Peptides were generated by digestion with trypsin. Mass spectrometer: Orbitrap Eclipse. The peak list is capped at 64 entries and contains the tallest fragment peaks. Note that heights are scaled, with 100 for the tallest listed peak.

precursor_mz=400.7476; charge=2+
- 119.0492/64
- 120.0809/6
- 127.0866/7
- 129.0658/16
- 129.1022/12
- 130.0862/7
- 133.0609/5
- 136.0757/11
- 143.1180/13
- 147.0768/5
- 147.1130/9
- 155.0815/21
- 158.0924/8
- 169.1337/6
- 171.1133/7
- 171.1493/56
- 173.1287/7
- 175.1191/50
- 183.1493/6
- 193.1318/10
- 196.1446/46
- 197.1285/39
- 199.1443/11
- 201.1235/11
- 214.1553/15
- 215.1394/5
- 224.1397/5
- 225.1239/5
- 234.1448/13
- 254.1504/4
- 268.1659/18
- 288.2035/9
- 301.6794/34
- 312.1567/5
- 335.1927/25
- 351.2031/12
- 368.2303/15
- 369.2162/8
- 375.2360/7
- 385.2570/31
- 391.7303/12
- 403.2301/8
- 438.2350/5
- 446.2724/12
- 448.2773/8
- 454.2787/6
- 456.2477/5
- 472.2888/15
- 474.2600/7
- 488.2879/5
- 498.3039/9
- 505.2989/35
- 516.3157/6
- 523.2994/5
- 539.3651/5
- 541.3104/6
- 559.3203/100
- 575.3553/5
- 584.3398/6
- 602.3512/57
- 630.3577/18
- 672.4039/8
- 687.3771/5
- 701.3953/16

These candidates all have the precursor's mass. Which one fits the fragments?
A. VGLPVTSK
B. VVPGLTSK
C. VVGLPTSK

Best fit: B
Per candidate, the matched b and y ions number 3 for A, 8 for B and 6 for C.

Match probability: 99%
Annotation: 147.1130 = y1, 234.1448 = y2, 335.1927 = y3, 448.2773 = y4, 505.2989 = y5, 602.3512 = y6, 301.6794 = y6^2, 199.1443 = b2, 129.1022 = y1-H2O, 130.0862 = y1-NH3, 584.3398 = y6-H2O, 171.1493 = a2, 254.1504 = VPG internal, 268.1659 = PGL internal, 369.2162 = PGLT internal, 456.2477 = PGLTS internal